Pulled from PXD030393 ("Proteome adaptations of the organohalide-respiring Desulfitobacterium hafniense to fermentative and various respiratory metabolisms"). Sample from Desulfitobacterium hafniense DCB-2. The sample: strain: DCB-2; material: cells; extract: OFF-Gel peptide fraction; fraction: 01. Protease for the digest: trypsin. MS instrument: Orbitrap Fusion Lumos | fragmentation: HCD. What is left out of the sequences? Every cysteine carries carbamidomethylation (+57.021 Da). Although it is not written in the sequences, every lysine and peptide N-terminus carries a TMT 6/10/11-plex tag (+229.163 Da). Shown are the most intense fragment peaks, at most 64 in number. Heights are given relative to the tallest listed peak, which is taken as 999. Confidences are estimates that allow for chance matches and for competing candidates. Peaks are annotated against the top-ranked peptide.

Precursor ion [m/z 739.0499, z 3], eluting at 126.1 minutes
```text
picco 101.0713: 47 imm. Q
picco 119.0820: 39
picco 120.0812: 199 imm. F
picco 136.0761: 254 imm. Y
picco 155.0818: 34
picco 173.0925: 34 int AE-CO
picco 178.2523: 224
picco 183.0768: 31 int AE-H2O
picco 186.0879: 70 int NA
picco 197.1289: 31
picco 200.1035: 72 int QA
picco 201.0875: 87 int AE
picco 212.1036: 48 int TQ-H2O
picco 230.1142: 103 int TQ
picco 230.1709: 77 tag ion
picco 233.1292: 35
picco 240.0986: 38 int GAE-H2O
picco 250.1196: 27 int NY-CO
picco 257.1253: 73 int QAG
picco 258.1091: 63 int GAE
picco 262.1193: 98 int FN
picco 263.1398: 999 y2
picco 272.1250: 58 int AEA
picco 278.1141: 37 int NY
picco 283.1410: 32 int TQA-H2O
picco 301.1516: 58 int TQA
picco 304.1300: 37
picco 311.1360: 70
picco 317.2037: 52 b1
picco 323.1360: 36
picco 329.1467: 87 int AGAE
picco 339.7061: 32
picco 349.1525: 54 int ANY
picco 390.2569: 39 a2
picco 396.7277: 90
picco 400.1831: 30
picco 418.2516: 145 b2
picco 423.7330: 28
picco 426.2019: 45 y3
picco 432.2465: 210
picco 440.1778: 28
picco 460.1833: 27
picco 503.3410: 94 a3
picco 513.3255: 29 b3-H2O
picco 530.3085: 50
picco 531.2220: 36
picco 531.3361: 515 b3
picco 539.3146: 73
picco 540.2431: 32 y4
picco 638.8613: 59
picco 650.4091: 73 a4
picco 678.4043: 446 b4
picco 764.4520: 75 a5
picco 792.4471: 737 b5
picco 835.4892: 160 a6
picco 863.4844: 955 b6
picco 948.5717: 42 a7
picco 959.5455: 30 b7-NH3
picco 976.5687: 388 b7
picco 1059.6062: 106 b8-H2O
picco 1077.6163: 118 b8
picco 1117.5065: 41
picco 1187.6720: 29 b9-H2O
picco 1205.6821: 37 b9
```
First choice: STLFNAITQAGAEAANYPF
Estimated probability: 99%
Modified residues: only the fixed ones | Error: +5.4 ppm | Order not fixed by the main ion series: A10-A15, P18-F19